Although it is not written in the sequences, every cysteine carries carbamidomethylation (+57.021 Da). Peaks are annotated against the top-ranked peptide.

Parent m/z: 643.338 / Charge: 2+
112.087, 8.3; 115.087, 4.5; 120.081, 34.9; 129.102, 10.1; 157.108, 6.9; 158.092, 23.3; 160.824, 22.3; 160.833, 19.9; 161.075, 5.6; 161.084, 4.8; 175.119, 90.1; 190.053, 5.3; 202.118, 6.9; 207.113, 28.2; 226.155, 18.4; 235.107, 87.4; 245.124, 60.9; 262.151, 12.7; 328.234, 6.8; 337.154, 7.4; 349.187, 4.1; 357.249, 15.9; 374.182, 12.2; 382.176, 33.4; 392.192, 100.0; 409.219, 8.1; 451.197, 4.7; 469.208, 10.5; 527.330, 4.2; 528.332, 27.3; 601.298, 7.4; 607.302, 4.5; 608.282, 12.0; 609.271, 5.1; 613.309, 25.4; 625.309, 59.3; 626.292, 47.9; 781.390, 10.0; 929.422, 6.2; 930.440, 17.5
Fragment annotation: y3 +PKL 357.25 | y8 930.44 | b7 929.42 | a2 328.23
ID: K[+114.0429]LADEEEPKL (60%)
Measured neutral mass: 1284.661 Da

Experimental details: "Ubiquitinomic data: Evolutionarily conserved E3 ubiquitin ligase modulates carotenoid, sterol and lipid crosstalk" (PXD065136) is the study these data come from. Sample from Phaffia rhodozyma. The sample: strain: CBS 6938; genotype: wild type; material: cells; time: 12 h culture; extract: K-ε-GG ubiquitin remnant peptide enrichment. Digestion enzyme: trypsin. Instrument and fragmentation method: Q Exactive HF-X, HCD.